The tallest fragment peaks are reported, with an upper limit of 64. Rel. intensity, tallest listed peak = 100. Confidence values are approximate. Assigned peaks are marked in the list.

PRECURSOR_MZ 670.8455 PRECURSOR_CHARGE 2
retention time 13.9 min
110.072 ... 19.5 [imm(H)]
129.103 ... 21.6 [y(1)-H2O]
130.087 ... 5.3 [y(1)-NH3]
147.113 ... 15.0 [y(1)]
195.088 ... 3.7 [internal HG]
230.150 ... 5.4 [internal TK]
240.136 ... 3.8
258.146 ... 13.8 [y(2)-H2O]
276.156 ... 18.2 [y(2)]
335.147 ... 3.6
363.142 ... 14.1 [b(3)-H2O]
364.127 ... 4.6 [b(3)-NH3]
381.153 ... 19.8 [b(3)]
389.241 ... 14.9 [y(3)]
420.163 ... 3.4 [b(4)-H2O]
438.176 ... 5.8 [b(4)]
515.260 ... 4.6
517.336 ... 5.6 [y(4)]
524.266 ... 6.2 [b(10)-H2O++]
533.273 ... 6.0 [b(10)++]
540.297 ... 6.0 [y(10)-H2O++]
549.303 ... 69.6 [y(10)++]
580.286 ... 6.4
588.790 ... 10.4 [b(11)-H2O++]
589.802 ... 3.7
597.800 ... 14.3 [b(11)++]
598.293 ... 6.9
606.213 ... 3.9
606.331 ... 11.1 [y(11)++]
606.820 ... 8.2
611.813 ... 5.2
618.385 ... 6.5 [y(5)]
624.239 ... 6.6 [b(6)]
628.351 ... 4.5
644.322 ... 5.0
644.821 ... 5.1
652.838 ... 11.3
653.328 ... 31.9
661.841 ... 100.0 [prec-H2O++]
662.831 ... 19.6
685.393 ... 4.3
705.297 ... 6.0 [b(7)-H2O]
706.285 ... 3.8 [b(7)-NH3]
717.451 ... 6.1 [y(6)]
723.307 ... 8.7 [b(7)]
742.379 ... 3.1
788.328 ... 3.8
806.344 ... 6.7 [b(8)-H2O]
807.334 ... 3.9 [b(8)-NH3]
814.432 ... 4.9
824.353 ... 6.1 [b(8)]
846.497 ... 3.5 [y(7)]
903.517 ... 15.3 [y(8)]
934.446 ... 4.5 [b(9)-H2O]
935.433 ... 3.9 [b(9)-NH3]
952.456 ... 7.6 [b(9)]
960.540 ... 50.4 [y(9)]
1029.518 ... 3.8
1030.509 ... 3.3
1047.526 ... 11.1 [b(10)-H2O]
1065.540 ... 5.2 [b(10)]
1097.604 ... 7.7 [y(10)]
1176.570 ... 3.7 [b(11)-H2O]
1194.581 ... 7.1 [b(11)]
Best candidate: ENHGGEVTKLEK
Confidence: 0.99
Modified residues: none; Formula: C56H93N17O21; Mass error: +2.4 ppm; Bonds covered: 11 of 11; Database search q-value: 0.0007; Protein match: Small ribosomal subunit protein bS6 (rpsF, A0A1M6D3X8); Residues: 31-42; Measured neutral mass: 1339.676 Da; Order not fixed by the main ion series: none

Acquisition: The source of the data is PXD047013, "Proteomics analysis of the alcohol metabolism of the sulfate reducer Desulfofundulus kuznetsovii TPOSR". Species: Desulfofundulus sp. TPOSR. Recorded for this sample: strain: TPOSR (DSM 110707); genome: GCF_011393055.1; material: cells; treatment: lactate (20 mM) as electron donor; time: mid-exponential phase. Proteins were cut into peptides with trypsin. Peptides were fragmented with HCD and the spectra were recorded on Orbitrap Exploris 480.